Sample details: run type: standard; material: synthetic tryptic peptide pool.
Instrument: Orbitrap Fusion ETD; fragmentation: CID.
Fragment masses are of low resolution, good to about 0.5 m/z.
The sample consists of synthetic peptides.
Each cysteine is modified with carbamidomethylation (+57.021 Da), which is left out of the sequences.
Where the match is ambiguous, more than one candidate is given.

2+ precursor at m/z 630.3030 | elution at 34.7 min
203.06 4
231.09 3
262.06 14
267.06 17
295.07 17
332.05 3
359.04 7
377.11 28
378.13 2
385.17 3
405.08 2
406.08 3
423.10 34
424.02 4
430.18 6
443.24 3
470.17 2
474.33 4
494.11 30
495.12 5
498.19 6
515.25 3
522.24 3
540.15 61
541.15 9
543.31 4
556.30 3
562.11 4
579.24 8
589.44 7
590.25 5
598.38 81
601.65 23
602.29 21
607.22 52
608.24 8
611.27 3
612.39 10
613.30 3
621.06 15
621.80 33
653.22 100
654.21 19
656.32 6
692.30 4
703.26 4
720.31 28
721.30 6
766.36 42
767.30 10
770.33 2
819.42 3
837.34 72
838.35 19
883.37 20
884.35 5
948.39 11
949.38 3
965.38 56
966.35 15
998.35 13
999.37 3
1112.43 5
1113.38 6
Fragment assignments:
* 262.06 = y(2)+
* 377.11 = y(3)+
* 540.15 = y(4)+
* 653.22 = y(5)+
* 766.36 = y(6)+
* 837.34 = y(7)+
* 965.38 = y(8)+
* 1112.43 = y(9)+
* 295.07 = b(2)+
* 423.10 = b(3)+
* 494.11 = b(4)+
* 607.22 = b(5)+
* 720.31 = b(6)+
* 883.37 = b(7)+
* 998.35 = b(8)+
* 1113.38 = b(9)+
* 359.04 = y(3)-H2O+
* 522.24 = y(4)-H2O+
* 819.42 = y(7)-H2O+
* 948.39 = y(8)-NH3+
* 405.08 = b(3)-H2O+
* 406.08 = b(3)-NH3+
* 703.26 = b(6)-NH3+
* 267.06 = a(2)+
* 579.24 = a(5)+
* 692.30 = a(6)+
* 621.06 = prec-H2O++
* 378.13 = y(3)+ isotope
* 424.02 = b(3)+ isotope
* 495.12 = b(4)+ isotope
* 541.15 = y(4)+ isotope
* 608.24 = b(5)+ isotope
* 654.21 = y(5)+ isotope
* 721.30 = b(6)+ isotope
* 767.30 = y(6)+ isotope
* 838.35 = y(7)+ isotope
* 884.35 = b(7)+ isotope
* 949.38 = y(8)-NH3+ isotope
* 966.35 = y(8)+ isotope
* 999.37 = b(8)+ isotope
First choice: M(ox)FQAILYDDK (confidence 99%)
Modified residues: oxidation on M1 | Elemental formula: C57H86N12O18S | Calculated monoisotopic mass: 1258.5904 Da | Precursor mass error: +0.9 ppm | Cleavages seen: 9 of 9 | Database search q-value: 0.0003 | Neutral mass: 1258.591 Da